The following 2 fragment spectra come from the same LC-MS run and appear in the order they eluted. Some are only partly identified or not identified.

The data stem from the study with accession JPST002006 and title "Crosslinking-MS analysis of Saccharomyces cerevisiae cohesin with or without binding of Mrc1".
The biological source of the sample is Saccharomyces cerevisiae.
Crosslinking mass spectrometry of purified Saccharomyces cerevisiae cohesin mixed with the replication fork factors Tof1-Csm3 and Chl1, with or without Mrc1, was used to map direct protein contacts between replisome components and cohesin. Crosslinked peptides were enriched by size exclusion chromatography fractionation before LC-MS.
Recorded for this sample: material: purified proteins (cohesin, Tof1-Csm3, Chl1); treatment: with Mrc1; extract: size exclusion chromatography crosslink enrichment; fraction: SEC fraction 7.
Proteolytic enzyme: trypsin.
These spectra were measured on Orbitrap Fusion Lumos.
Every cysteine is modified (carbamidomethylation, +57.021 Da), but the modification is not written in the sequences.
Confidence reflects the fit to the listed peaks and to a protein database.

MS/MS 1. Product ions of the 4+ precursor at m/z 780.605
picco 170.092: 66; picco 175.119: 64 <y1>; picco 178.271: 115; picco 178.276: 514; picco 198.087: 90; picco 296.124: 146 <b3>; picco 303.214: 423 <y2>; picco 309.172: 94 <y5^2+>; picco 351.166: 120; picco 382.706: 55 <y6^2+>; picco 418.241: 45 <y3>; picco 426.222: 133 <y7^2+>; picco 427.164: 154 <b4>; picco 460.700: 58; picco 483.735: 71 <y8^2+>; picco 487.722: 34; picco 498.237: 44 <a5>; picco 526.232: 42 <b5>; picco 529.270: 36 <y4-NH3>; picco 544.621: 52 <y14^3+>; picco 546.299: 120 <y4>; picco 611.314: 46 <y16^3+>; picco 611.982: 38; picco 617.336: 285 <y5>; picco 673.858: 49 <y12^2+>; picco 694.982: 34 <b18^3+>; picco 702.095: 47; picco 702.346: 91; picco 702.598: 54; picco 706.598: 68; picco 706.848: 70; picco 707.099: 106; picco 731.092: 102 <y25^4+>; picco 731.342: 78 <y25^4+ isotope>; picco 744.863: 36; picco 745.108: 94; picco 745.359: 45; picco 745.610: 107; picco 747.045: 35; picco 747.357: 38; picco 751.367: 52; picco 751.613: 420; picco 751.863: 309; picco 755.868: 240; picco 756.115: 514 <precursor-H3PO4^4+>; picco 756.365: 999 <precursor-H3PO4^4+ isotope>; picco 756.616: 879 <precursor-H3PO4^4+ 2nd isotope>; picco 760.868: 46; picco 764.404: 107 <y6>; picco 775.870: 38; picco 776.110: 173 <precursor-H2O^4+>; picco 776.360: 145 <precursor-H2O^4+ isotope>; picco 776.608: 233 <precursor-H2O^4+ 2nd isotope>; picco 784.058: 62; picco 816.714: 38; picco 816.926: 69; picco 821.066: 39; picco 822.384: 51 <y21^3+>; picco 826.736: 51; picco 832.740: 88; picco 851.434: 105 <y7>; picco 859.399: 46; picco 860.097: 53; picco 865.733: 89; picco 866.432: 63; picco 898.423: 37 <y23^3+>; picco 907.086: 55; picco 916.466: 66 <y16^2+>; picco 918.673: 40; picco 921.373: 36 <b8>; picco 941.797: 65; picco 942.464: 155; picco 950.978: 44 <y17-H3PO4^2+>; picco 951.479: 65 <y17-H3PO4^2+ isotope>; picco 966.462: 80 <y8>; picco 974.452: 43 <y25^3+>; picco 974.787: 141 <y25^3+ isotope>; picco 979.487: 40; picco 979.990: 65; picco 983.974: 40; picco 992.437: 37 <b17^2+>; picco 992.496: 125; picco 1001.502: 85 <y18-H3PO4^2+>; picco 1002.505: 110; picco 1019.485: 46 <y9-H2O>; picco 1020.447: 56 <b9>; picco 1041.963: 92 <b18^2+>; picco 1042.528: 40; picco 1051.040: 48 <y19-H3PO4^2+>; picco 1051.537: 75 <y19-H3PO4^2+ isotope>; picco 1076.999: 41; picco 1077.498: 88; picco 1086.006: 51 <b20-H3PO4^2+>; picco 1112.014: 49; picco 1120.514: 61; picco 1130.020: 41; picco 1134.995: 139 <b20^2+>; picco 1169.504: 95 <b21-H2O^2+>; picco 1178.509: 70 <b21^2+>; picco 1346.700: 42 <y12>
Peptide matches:
* (-17.03)-QSPMVEEHVTS(+79.97)AEERPIVADSFAQDKR (0.90)
* (-17.03)-QSPMVEEHVT(+79.97)SAEERPIVADSFAQDKR (0.05)
Localization is not certain.
Modified residues: cyclisation to pyroglutamate on the N-terminus and phosphorylation on S11
Chemical formula: C129H204N37O49PS
Taxon: Saccharomyces cerevisiae
Neutral mass: 3118.391 Da

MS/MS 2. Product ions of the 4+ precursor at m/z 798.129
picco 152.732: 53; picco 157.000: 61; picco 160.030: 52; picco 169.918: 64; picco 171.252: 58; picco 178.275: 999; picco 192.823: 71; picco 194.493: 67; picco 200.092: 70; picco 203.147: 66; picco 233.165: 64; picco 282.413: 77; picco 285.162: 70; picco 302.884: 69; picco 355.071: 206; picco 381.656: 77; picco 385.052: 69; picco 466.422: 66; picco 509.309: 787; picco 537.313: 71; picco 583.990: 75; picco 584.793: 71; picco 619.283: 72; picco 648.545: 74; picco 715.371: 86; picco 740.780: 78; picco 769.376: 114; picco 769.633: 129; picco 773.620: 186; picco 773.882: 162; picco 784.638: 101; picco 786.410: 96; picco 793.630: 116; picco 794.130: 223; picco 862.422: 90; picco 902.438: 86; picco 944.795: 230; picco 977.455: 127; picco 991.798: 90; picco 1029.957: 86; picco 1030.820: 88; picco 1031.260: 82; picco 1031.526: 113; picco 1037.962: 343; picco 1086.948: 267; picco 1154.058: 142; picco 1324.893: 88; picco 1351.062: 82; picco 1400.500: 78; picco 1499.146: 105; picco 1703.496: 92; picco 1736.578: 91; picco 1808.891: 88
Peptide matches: unidentified
Neutral mass: 3188.487 Da